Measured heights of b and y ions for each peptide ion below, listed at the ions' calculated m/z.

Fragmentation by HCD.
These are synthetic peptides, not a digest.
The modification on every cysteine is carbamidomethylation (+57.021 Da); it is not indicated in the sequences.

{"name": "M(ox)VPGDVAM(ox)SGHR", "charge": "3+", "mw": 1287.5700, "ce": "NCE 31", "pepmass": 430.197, "MZ": [175.119, 228.619, 247.111, 302.137, 312.178, 337.656, 387.190, 444.703, 456.231, 473.214, 516.212, 521.740, 603.267, 615.281, 674.304, 773.372, 888.399, 945.421], "height": [459, 25, 340, 36, 143, 91, 97, 39, 682, 127, 35, 1000, 457, 79, 644, 162, 181, 497], "label": ["y(1)", "y(4)++", "b(2)", "y(5)++", "y(2)", "y(6)++", "y(7)++", "y(8)++", "y(4)", "y(9)++", "b(5)", "y(10)++", "y(5)", "b(6)", "y(6)", "y(7)", "y(8)", "y(9)"]}

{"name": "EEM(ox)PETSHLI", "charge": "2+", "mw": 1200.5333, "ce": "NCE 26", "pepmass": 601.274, "MZ": [132.102, 245.186, 259.092, 382.245, 398.714, 406.128, 469.277, 472.231, 570.325, 699.367, 796.420, 943.455], "height": [10, 29, 58, 33, 177, 118, 64, 207, 119, 31, 1000, 70], "label": ["y(1)", "y(2)", "b(2)", "y(3)", "y(7)++", "b(3)", "y(4)", "y(8)++", "y(5)", "y(6)", "y(7)", "y(8)"]}

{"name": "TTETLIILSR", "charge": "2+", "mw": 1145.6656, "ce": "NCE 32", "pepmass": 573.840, "MZ": [203.103, 262.151, 301.205, 332.145, 375.235, 433.193, 488.319, 546.277, 601.403, 659.361, 714.487, 815.535, 944.578, 1045.625], "height": [435, 159, 8, 103, 262, 103, 725, 48, 1000, 25, 519, 769, 952, 56], "label": ["b(2)", "y(2)", "y(5)++", "b(3)", "y(3)", "b(4)", "y(4)", "b(5)", "y(5)", "b(6)", "y(6)", "y(7)", "y(8)", "y(9)"]}

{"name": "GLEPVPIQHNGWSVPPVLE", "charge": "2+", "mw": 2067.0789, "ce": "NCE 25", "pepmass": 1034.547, "MZ": [171.113, 261.145, 300.155, 397.208, 457.266, 496.277, 554.318, 593.329, 653.387, 706.413, 708.357, 740.419, 757.891, 786.912, 806.418, 834.472, 854.944, 884.973, 904.478, 961.020, 971.531, 1085.574, 1234.621, 1328.675, 1415.707, 1514.775, 1572.817], "height": [5, 10, 11, 11, 25, 33, 1000, 3, 23, 6, 4, 6, 11, 13, 25, 4, 13, 31, 72, 55, 5, 5, 6, 23, 23, 301, 28], "label": ["b(2)", "y(2)", "b(3)", "b(4)", "y(4)", "b(5)", "y(5)", "b(6)", "y(6)", "b(7)", "b(13)++", "y(7)", "b(14)++", "y(14)++", "b(15)++", "b(8)", "b(16)++", "y(16)++", "b(17)++", "b(18)++", "b(9)", "b(10)", "y(11)", "b(12)", "b(13)", "b(14)", "y(14)"]}

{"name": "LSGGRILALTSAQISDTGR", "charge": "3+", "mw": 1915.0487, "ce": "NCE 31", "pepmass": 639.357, "MZ": [175.119, 201.123, 232.140, 268.127, 292.679, 324.669, 333.188, 384.740, 388.698, 424.217, 441.282, 448.215, 467.733, 471.267, 491.806, 535.247, 570.840, 584.352, 648.331, 691.412, 697.436, 768.473, 776.390, 847.427, 858.474, 871.476, 881.557, 901.990, 934.459, 982.604, 1035.506, 1069.636, 1140.674, 1148.591, 1268.732], "height": [116, 84, 36, 19, 7, 21, 407, 99, 33, 14, 80, 169, 4, 28, 79, 1000, 28, 42, 683, 17, 96, 281, 341, 139, 55, 15, 230, 72, 148, 95, 65, 54, 93, 8, 60], "label": ["y(1)", "b(2)", "y(2)", "y(5)++", "b(6)++", "y(6)++", "y(3)", "b(8)++", "y(7)++", "y(8)++", "b(9)++", "y(4)", "y(9)++", "b(5)", "b(10)++", "y(5)", "b(12)++", "b(6)", "y(6)", "b(14)++", "b(7)", "b(8)", "y(7)", "y(8)", "y(17)++", "b(18)++", "b(9)", "y(18)++", "y(9)", "b(10)", "y(10)", "b(11)", "b(12)", "y(11)", "b(13)"]}